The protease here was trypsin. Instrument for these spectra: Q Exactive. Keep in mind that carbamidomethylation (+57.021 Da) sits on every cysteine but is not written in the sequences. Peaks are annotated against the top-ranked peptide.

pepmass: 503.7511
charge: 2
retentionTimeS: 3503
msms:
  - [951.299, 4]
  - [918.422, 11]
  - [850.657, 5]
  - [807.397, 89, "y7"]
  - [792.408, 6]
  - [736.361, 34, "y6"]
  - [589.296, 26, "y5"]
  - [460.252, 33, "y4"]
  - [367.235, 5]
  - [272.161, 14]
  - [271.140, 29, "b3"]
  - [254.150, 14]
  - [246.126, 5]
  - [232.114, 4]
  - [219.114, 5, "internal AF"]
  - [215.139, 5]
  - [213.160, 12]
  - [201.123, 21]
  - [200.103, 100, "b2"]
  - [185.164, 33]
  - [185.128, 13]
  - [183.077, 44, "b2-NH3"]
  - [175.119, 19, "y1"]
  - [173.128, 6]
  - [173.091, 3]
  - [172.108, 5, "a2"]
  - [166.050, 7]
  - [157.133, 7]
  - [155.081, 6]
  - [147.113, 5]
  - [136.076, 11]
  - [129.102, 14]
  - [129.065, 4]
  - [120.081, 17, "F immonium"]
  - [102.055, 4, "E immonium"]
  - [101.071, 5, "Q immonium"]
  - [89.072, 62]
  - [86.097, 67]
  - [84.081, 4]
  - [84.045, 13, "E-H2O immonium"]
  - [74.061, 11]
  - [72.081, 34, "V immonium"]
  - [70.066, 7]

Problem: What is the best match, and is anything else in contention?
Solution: AQAFEGVER, probability 0.99